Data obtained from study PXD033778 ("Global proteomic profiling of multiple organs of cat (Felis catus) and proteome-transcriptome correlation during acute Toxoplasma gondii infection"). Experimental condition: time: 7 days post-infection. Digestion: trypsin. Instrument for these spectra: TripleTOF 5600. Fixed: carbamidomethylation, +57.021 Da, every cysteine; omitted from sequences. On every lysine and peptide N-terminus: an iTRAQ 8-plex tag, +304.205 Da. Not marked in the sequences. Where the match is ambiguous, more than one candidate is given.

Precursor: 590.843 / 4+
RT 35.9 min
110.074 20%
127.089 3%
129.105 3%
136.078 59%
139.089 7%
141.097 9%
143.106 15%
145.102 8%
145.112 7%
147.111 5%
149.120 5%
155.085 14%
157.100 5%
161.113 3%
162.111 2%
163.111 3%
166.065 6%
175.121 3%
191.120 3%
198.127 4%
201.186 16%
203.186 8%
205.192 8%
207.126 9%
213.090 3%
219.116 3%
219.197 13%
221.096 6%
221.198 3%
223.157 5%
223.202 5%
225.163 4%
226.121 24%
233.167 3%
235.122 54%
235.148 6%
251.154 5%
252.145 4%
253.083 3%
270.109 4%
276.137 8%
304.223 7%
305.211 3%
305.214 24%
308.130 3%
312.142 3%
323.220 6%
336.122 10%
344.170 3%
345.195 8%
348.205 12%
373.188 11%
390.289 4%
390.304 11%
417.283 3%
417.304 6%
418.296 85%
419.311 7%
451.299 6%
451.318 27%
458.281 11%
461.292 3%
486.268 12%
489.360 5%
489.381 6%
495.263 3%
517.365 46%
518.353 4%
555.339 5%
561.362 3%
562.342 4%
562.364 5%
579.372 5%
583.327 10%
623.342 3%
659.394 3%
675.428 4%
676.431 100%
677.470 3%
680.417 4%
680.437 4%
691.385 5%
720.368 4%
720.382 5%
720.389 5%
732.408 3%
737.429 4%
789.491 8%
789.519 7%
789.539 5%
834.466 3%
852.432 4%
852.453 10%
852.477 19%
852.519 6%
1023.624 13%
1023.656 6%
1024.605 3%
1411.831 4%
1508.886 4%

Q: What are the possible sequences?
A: IVYGDPGAFLPHLPQK
Confidence: confident, 99%

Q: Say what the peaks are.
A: immonium Y (136.08); int PQ (226.12); int GDP (270.11); intact tag (305.21); int LPH (348.21); int PGAF (373.19); a1 (390.30); b1 (418.30); y1 (451.32); int PGAFL (486.27); b2 (517.37); y2-H2O (561.36); y2 (579.37); int PGAFLP (583.33); y3 (676.43); y4 (789.52); b5-H2O (834.47); b5 (852.48); y6 (1023.62); y10 (1411.83); y11 (1508.89)

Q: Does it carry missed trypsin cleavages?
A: Count: 0.

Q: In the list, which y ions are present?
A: y1, y2, y3, y4, y6, y10 and y11.

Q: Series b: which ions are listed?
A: b1, b2 and b5.